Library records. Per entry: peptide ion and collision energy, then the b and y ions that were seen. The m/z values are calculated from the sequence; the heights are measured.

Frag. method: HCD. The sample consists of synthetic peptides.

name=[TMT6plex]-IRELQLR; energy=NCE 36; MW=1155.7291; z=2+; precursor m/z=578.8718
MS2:
• 175.1190 — 1000 <y1>
• 288.2030 — 80 <y2>
• 343.2543 — 130 <b1>
• 371.2447 — 30 <b4(2+)>
• 407.7483 — 30 <y6(2+)>
• 416.2616 — 40 <y3>
• 435.2740 — 200 <b5(2+)>
• 491.8160 — 170 <b6(2+)>
• 499.3554 — 100 <b2>
• 529.3456 — 280 <y4>
• 628.3979 — 80 <b3>
• 658.3882 — 180 <y5>
• 741.4821 — 70 <b4>
• 814.4894 — 40 <y6>
• 869.5406 — 260 <b5>
• 982.6247 — 490 <b6>
$$$$

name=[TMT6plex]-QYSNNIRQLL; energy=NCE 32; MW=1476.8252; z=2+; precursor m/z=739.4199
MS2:
• 132.1019 — 47 <y1>
• 245.1860 — 109 <y2>
• 358.2288 — 984 <b1>
• 373.2445 — 78 <y3>
• 521.2921 — 453 <b2>
• 529.3456 — 219 <y4>
• 553.3012 — 1000 <b7(2+)>
• 608.3242 — 188 <b3>
• 617.3305 — 500 <b8(2+)>
• 642.4297 — 109 <y5>
• 673.8726 — 1000 <b9(2+)>
• 722.3671 — 266 <b4>
• 756.4727 — 78 <y6>
• 836.4100 — 672 <b5>
• 870.5156 — 141 <y7>
• 949.4941 — 406 <b6>
• 957.5476 — 266 <y8>
• 1120.6110 — 594 <y9>
$$$$

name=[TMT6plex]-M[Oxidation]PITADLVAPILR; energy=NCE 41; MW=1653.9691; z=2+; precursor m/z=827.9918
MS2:
• 175.1190 — 560 <y1>
• 288.2030 — 80 <y2>
• 377.2056 — 290 <b1>
• 401.2871 — 20 <y3>
• 474.2584 — 20 <b2>
• 498.3398 — 270 <y4>
• 569.3770 — 170 <y5>
• 587.3424 — 40 <b3>
• 668.4454 — 120 <y6>
• 688.3901 — 20 <b4>
• 759.4272 — 70 <b5>
• 781.5294 — 1000 <y7>
• 874.4542 — 120 <b6>
• 896.5564 — 150 <y8>
• 967.5935 — 220 <y9>
• 987.5382 — 60 <b7>
• 1068.6411 — 270 <y10>
• 1086.6067 — 20 <b8>
• 1157.6438 — 20 <b9>
• 1181.7252 — 80 <y11>
• 1278.7780 — 710 <y12>
$$$$

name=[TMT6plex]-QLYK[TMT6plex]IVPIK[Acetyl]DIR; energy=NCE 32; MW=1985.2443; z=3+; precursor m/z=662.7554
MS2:
• 175.1190 — 90 <y1>
• 288.2030 — 1000 <y2>
• 358.2288 — 60 <b1>
• 392.2398 — 10 <y6(2+)>
• 471.3128 — 30 <b2>
• 496.3207 — 60 <b4(2+)>
• 552.8627 — 190 <b5(2+)>
• 602.3969 — 540 <b6(2+)>
• 634.3762 — 30 <b3>
• 650.9233 — 20 <b7(2+)>
• 676.9450 — 30 <y9(2+)>
• 707.4653 — 70 <b8(2+)>
• 758.4766 — 40 <y10(2+)>
• 783.4723 — 160 <y6>
• 792.5181 — 50 <b9(2+)>
• 815.0187 — 50 <y11(2+)>
• 850.0316 — 670 <b10(2+)>
• 882.5407 — 30 <y7>
• 906.5736 — 40 <b11(2+)>
• 991.6341 — 10 <b4>
• 995.6248 — 20 <y8>
• 1104.7181 — 20 <b5>
• 1203.7865 — 40 <b6>
$$$$

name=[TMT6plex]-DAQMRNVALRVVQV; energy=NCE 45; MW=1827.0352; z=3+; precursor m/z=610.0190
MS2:
• 118.0863 — 160 <y1>
• 246.1448 — 120 <y2>
• 345.1971 — 560 <b1>
• 416.2343 — 626 <b2>
• 473.2423 — 333 <b6(2+)>
• 522.7766 — 333 <b7(2+)>
• 544.2928 — 1000 <b3>
• 558.2951 — 707 <b8(2+)>
• 600.3828 — 107 <y5>
• 614.8371 — 320 <b9(2+)>
• 675.3333 — 160 <b4>
• 692.8877 — 240 <b10(2+)>
• 742.4219 — 307 <b11(2+)>
• 784.5040 — 333 <y7>
• 883.5724 — 173 <y8>
• 997.6153 — 307 <y9>
$$$$

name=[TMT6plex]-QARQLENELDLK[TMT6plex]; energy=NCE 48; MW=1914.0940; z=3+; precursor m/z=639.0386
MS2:
• 293.1871 — 490 <b3(2+)>
• 357.2164 — 190 <b4(2+)>
• 358.2288 — 1000 <b1>
• 359.2390 — 120 <y4(2+)>
• 376.2757 — 970 <y1>
• 413.7585 — 70 <b5(2+)>
• 429.2659 — 590 <b2>
• 478.2798 — 210 <b6(2+)>
• 489.3598 — 850 <y2>
• 535.3012 — 250 <b7(2+)>
• 585.3670 — 300 <b3>
• 599.8225 — 140 <b8(2+)>
• 604.3867 — 290 <y3>
• 656.3646 — 30 <b9(2+)>
• 713.4256 — 40 <b4>
• 713.8781 — 120 <b10(2+)>
• 717.4708 — 90 <y4>
• 770.4200 — 40 <b11(2+)>
• 826.5096 — 20 <b5>
• 846.5134 — 20 <y5>
• 955.5522 — 60 <b6>
• 960.5563 — 20 <y6>
• 1069.5952 — 40 <b7>
• 1198.6378 — 60 <b8>
• 1426.7488 — 30 <b10>
$$$$

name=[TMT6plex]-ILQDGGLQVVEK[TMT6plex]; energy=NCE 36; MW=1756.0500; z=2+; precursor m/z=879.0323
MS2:
• 343.2543 — 1000 <b1>
• 376.2757 — 760 <y1>
• 456.3383 — 560 <b2>
• 505.3183 — 570 <y2>
• 584.3969 — 340 <b3>
• 604.3867 — 540 <y3>
• 699.4238 — 970 <b4>
• 703.4551 — 300 <y4>
• 756.4453 — 120 <b5>
• 813.4668 — 320 <b6>
• 831.5137 — 250 <y5>
• 926.5508 — 300 <b7>
• 944.5978 — 90 <y6>
• 1001.6193 — 100 <y7>
• 1054.6094 — 440 <b8>
• 1058.6407 — 650 <y8>
• 1153.6779 — 300 <b9>
• 1173.6677 — 270 <y9>
• 1252.7462 — 190 <b10>
• 1301.7262 — 180 <y10>
• 1381.7888 — 150 <b11>
• 1414.8103 — 330 <y11>
$$$$

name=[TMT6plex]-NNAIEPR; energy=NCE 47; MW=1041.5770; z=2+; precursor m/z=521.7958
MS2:
• 175.1190 — 670 <y1>
• 272.1717 — 1000 <y2>
• 344.2131 — 150 <b1>
• 458.2561 — 450 <b2>
• 529.2932 — 620 <b3>
• 642.3773 — 170 <b4>
• 699.3784 — 40 <y6>
• 771.4199 — 70 <b5>
$$$$

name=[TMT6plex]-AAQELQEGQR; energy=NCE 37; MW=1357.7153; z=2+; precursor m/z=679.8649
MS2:
• 175.1190 — 780 <y1>
• 301.2073 — 550 <b1>
• 360.1990 — 760 <y3>
• 372.2444 — 360 <b2>
• 489.2416 — 90 <y4>
• 500.3030 — 360 <b3>
• 617.3002 — 90 <y5>
• 629.3456 — 1000 <b4>
• 730.3842 — 410 <y6>
• 742.4297 — 570 <b5>
• 859.4268 — 210 <y7>
• 870.4882 — 580 <b6>
• 987.4854 — 270 <y8>
• 999.5308 — 450 <b7>
• 1056.5522 — 130 <b8>
• 1058.5225 — 520 <y9>
• 1184.6108 — 290 <b9>
$$$$

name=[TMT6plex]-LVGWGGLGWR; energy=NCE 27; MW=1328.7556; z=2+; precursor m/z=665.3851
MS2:
• 175.1190 — 530 <y1>
• 343.2543 — 1000 <b1>
• 418.2197 — 50 <y3>
• 442.3227 — 650 <b2>
• 499.3441 — 160 <b3>
• 645.3467 — 220 <y6>
• 685.4235 — 200 <b4>
• 742.4449 — 70 <b5>
• 799.4664 — 110 <b6>
• 831.4260 — 90 <y7>
• 888.4475 — 360 <y8>
• 912.5505 — 170 <b7>
• 969.5719 — 200 <b8>
• 987.5159 — 440 <y9>
• 1155.6512 — 90 <b9>
$$$$

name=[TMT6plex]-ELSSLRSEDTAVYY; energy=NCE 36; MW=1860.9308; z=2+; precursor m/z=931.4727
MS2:
• 182.0812 — 100 <y1>
• 345.1445 — 340 <y2>
• 359.2128 — 330 <b1>
• 472.2969 — 120 <b2>
• 501.7927 — 20 <b7(2+)>
• 559.3289 — 70 <b3>
• 566.3140 — 80 <b8(2+)>
• 623.8275 — 1000 <b9(2+)>
• 646.3609 — 100 <b4>
• 674.3513 — 300 <b10(2+)>
• 709.8699 — 760 <b11(2+)>
• 759.4041 — 660 <b12(2+)>
• 840.9357 — 170 <b13(2+)>
• 915.5461 — 20 <b6>
• 1131.6207 — 10 <b8>
• 1246.6477 — 50 <b9>
• 1347.6953 — 20 <b10>
• 1418.7324 — 60 <b11>
• 1503.7325 — 20 <y13>
• 1517.8009 — 30 <b12>
$$$$